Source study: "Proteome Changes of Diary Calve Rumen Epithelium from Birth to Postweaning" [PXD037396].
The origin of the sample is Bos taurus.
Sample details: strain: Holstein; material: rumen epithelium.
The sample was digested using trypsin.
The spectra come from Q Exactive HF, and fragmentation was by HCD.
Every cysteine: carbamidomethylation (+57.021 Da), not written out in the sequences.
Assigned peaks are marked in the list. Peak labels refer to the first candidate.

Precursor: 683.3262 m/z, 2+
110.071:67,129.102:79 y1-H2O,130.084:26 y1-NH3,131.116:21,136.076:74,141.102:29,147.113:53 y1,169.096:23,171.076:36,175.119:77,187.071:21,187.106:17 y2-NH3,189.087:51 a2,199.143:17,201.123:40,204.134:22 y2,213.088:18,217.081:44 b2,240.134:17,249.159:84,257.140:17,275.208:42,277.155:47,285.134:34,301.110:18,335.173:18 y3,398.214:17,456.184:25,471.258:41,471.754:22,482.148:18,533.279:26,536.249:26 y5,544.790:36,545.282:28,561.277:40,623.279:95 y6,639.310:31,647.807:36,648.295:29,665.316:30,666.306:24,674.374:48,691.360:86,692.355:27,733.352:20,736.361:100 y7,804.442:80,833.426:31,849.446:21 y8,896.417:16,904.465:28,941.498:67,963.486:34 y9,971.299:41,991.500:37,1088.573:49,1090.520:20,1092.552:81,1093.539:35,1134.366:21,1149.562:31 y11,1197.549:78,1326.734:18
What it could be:
* SEGENIISSNMGK | 90%
Modifications: none | Molecular formula: C54H92N16O23S | Monoisotopic mass: 1364.6242 Da | Precursor mass error: +10.0 ppm | Bond coverage: 9 of 12 | Measured neutral mass: 1364.638 Da | Residues the ladder does not order: S1-E2, G3-E4, S9-N10